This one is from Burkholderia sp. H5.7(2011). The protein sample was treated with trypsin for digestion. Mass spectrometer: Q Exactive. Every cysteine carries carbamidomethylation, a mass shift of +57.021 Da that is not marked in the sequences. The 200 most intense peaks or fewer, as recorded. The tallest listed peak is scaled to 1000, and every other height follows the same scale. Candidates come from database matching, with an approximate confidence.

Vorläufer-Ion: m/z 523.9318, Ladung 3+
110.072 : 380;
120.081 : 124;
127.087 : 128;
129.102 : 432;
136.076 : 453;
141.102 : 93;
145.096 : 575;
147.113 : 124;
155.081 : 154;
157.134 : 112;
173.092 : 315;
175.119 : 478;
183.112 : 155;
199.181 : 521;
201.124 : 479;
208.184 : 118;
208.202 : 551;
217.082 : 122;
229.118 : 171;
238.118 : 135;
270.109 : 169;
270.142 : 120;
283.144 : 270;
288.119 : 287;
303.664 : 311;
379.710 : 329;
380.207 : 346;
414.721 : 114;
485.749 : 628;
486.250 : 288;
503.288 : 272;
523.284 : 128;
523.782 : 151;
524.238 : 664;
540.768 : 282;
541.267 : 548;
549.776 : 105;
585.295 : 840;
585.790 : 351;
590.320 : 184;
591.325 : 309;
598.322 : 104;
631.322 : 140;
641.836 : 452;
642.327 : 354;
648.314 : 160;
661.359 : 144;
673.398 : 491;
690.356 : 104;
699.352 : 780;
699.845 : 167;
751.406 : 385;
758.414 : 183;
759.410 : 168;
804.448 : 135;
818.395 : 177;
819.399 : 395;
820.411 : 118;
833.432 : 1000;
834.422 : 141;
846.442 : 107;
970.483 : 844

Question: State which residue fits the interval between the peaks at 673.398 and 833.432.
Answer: A residue mass of 160.031, that of cysteine (C) with carbamidomethylation, matches the observed gap of 160.034.

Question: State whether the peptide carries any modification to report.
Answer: No modification to report.

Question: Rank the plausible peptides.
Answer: ATDIAQHCGLTQVR
Confidence in the match: very strong, 99%

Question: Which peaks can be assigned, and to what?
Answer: y7 833.432, y8 970.483, y10^2 585.295, y12^2 699.352, y8^2 485.749, a2 145.096, y9-17^2 541.267, y6 673.398, internal DI-28 201.124, y1 175.119, y11^2 641.836, imm H 110.072, b2 173.092, y8^2+i 486.250, b3 288.119, y9-18^2 540.768, y4 503.288, internal DI 229.118, b3-18 270.109, b2-18 155.081, internal TD 217.082, y9^2 549.776

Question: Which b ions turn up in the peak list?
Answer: b2 and b3.

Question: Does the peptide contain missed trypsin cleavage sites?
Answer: Zero missed sites.

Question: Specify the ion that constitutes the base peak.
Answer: The m/z 833.432 peak is y7, meaning the last 7 residues (CGLTQVR), charge 1+.